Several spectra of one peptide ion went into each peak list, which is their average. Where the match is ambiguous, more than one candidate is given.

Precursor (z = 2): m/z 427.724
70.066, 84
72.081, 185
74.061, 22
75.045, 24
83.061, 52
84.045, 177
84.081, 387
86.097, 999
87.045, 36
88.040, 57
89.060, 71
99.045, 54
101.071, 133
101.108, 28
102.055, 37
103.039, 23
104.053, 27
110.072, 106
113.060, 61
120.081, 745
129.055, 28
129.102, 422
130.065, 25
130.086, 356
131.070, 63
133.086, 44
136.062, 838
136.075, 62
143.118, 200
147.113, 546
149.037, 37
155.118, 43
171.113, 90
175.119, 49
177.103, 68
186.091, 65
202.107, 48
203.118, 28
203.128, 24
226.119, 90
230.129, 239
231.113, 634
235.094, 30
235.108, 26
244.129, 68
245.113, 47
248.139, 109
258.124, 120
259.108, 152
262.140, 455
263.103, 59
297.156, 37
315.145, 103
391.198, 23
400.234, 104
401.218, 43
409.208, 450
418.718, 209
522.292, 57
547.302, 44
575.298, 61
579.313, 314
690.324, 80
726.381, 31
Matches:
#1 QFGLFDK, confident, 99%
Modified residues: none
Molecular formula: C41H59N9O11
Matched intensity: 66%
Bonds covered: 6 of 6
From protein: Sigma factor-binding protein Crl (crl, P24251)
Residues: 72-78
Organism: Escherichia coli
Order taken from the database: none
Ions assigned: immonium Q-17 (84.045) | immonium K-17 (84.081) | immonium L/I (86.097) | immonium D (88.040) | a1 (101.071) | immonium K (101.108) | immonium F (120.081) | y1-18 (129.102) | y1-17 (130.086) | GL-28 internal (143.118) | y1 (147.113) | GL internal (171.113) | FD-28 internal (235.108) | y2-18 (244.129) | y2-17 (245.113) | a2 (248.139) | b2-18 (258.124) | b2-17 (259.108) | y2 (262.140) | FD internal (263.103) | b3-18 (315.145) | y3-18 (391.198) | y3 (409.208) | parent-18^2 (418.718) | y4 (522.292) | b5-18 (575.298) | y5 (579.313) | b6-18 (690.324) | y6 (726.381)

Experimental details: Derived from Escherichia coli. Note that fragmentation was by HCD.